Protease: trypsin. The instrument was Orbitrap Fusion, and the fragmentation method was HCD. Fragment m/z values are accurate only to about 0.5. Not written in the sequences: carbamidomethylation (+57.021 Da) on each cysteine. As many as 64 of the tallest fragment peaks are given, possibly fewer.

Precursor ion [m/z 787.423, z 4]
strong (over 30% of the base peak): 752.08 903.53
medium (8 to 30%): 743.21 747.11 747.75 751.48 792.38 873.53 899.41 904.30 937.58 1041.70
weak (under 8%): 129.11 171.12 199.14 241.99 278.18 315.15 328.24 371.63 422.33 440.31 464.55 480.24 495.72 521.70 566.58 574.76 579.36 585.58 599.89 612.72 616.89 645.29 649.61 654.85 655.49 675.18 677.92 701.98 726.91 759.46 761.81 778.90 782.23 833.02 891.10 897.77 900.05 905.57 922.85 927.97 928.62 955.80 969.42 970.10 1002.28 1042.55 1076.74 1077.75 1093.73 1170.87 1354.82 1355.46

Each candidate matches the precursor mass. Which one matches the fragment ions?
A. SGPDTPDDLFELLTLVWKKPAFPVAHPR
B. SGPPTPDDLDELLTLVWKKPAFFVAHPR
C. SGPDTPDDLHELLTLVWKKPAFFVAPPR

B, that is, SGPPTPDDLDELLTLVWKKPAFFVAHPR.

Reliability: 0.99
Matched peaks: b5-H2O 422.33 | b5 440.31 | y4 480.24 | y5 579.36 | y11++ 649.61 | y13++ 792.38 | y7 873.53 | y15++ 899.41 | y23+++ 903.53 | y16++ 955.80 | y9 1041.70 | y9 isotope 1042.55 | y18++ 1076.74